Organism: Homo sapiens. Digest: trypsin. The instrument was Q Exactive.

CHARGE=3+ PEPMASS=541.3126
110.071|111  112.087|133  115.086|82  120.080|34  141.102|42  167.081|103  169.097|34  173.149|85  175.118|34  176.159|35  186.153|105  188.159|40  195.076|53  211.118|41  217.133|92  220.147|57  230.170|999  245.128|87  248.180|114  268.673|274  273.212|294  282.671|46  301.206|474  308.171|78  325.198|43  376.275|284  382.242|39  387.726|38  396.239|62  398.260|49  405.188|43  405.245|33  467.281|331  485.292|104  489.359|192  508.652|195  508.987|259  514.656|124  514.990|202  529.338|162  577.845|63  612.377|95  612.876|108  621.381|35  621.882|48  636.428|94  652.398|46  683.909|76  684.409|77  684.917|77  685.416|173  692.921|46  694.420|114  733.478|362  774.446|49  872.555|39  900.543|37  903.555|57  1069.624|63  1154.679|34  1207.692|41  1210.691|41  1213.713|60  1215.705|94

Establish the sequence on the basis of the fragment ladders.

The precursor at m/z 541.3126 with charge 3+ has a neutral mass of 1620.916 Da.

Start at 19.018 (water plus a proton) and follow the y series from the C-terminus:
y1 376.275: +357.257 = K(+229.16)
y2 489.359: +113.084 = L/I
y3 636.428: +147.069 = F
y4 733.478: +97.050 = P
Gap between the last y ion and the whole peptide (MH+): 888.45 = an unassigned stretch

Beginning at a proton (1.007), read the b ions from the N-terminus:
b1 301.206: +300.199 = A with the terminal +229.16
b2 398.260: +97.054 = P

Joining the ladders at b 398.260 and y 733.478: 491.19 = an unassigned stretch

Reading, N- to C-terminus: [+229.1629]-AP[gap 491.19]PFLK[+229.1629] (unresolved stretches are given as masses). L stands for leucine or isoleucine, which have the same mass.

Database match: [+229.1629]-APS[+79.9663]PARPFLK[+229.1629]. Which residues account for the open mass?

S[+79.9663]PAR weighs 491.189, for the gap of 491.19.
The peptide's calculated mass is 1620.916 Da.

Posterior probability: 0.99
Peak assignments: 112.087: imm. R-NH3 | 120.080: imm. F | 230.170: tag ion | 273.212: a(1)+ | 301.206: b(1)+ | 325.198: int. PAR | 376.275: y(1)+ | 396.239: b(6)-H3PO4++ | 398.260: b(2)+ | 467.281: b(3)-H3PO4+ | 489.359: y(2)+ | 508.652: prec-H3PO4+++ | 508.987: prec-H3PO4+++ M+1 | 529.338: y(7)++ | 612.377: y(9)-H3PO4++ | 612.876: y(9)-H3PO4++ M+1 | 636.428: y(3)+ | 733.478: y(4)+ | 872.555: y(5)-NH3+